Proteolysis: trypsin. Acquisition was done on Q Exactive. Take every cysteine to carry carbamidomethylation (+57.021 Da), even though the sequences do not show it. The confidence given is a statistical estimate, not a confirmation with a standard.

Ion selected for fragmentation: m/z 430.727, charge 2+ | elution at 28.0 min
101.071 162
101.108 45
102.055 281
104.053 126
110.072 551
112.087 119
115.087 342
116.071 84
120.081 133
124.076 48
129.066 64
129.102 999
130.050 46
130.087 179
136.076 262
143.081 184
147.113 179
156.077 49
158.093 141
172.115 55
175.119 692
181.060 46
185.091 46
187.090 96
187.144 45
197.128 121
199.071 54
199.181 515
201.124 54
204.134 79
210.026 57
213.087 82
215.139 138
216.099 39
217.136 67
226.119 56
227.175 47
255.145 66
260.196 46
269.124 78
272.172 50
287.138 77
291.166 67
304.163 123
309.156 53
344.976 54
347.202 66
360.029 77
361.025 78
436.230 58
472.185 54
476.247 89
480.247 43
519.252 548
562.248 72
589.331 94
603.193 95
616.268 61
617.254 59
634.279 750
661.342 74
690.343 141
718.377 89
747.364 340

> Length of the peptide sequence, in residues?
Its length is 8 residues.

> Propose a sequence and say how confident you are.
AAELETAR
Estimated probability: 90%
Other possibilities: ILDSQER (confidence 10%)

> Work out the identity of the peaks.
| m/z | ion |
|---|---|
| 175.119 | y1 +R |
| 347.202 | y3 +TA |
| 476.247 | y4 +E |
| 589.331 | y5 +L |
| 718.377 | y6 +E |
| 143.081 | b2 +AA |
| 158.093 | y1-NH3 |
| 115.087 | a2 |
| 102.055 | imm E |
| 112.087 | imm R-NH3 |

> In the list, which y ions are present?
y1, y3, y4, y5 and y6.